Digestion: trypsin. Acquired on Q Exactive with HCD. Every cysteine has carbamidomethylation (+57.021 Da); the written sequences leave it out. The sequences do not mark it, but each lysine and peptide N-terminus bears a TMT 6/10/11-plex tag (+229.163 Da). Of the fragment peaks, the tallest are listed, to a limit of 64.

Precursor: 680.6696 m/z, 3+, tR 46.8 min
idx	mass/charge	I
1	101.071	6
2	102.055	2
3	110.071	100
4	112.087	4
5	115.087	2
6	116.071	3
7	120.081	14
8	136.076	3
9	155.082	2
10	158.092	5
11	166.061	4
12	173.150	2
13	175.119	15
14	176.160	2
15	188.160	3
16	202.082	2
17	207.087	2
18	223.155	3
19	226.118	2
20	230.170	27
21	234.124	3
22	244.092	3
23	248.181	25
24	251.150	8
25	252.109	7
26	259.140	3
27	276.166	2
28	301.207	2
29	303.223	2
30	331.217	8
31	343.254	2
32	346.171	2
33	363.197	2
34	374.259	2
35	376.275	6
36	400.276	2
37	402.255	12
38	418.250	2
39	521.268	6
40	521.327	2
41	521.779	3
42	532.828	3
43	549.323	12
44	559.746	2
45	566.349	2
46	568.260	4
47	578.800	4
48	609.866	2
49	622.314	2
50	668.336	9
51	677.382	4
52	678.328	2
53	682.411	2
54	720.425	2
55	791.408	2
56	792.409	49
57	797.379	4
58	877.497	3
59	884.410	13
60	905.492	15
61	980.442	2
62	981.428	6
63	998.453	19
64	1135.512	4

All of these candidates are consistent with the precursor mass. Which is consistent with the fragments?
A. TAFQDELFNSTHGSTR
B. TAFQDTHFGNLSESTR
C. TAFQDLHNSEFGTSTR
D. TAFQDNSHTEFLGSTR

C, TAFQDLHNSEFGTSTR. For the b and y ions, the match counts are 8 for A, 8 for B, 19 for C and 8 for D.

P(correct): 0.99
Fragment ions: {"101.07": "immonium Q", "102.06": "immonium E", "110.07": "immonium H", "112.09": "immonium R-NH3", "120.08": "immonium F", "158.09": "y1-NH3", "175.12": "y1", "202.08": "internal NS", "223.16": "internal LH-CO", "230.17": "tag ion", "244.09": "internal QD", "251.15": "internal LH", "252.11": "internal HN", "259.14": "y2-NH3", "276.17": "y2", "303.22": "a1", "331.22": "b1", "346.17": "y3-NH3", "363.20": "y3", "374.26": "a2", "402.26": "b2", "521.27": "y5", "521.33": "a3", "521.78": "b7^2", "549.32": "b3", "559.75": "y10-NH3^2", "568.26": "y10^2", "578.80": "b8^2", "622.31": "b9^2", "668.34": "y6", "677.38": "b4", "678.33": "b10-NH3^2", "792.41": "b5", "797.38": "y7", "877.50": "a6", "884.41": "y8", "905.49": "b6", "980.44": "y9-H2O", "981.43": "y9-NH3", "998.45": "y9", "1135.51": "y10"}